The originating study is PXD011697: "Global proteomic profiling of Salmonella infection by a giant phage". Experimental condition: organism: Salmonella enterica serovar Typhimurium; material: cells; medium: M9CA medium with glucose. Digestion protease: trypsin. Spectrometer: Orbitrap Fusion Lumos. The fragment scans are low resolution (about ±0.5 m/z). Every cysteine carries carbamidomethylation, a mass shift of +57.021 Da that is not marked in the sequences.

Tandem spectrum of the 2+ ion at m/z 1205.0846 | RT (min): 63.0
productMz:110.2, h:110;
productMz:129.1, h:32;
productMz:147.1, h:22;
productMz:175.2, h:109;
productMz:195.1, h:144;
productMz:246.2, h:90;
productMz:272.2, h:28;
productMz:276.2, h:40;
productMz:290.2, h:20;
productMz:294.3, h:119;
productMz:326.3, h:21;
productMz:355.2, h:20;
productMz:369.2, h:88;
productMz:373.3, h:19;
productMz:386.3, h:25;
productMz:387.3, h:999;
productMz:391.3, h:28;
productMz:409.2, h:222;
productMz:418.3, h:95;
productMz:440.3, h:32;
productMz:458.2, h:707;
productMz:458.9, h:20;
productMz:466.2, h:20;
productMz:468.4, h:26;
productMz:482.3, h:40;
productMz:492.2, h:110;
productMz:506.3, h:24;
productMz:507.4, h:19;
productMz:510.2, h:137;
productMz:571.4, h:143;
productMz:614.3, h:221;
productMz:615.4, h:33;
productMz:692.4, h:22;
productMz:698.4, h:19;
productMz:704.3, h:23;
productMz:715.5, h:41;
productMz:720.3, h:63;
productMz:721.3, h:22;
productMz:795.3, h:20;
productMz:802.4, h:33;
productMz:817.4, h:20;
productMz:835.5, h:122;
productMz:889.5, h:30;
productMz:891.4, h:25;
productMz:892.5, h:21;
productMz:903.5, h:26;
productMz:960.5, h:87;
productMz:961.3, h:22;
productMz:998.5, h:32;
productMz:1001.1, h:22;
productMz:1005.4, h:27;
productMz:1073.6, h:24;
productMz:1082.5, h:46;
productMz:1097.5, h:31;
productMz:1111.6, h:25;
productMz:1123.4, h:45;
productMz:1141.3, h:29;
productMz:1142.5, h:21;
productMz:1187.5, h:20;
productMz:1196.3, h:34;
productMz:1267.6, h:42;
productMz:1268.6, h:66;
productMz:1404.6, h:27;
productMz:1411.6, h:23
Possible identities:
  HGVDTPIDYLNSHGTSTPVGDVK	0.99
Modifications: none
Molecular formula: C104H161N29O37
Monoisotopic mass: 2408.1608 Da
Error: -2.6 ppm
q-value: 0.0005
Peaks accounted for:
* 147.1 = y1+
* 246.2 = y2+
* 418.3 = y4+
* 614.3 = y6+
* 715.5 = y7+
* 802.4 = y8+
* 903.5 = y9+
* 960.5 = y10+
* 1097.5 = y11+
* 1411.6 = y14+
* 1001.1 = y19++
* 195.1 = b2+
* 294.3 = b3+
* 409.2 = b4+
* 510.2 = b5+
* 720.3 = b7+
* 835.5 = b8+
* 998.5 = b9+
* 1111.6 = b10+
* 1082.5 = b21++
* 129.1 = y1-H2O+
* 698.4 = y7-NH3+
* 276.2 = b3-H2O+
* 391.3 = b4-H2O+
* 492.2 = b5-H2O+
* 817.4 = b8-H2O+
* 482.3 = a5+
* 692.4 = a7+
* 615.4 = y6+ isotope
* 721.3 = b7+ isotope
* 961.3 = y10+ isotope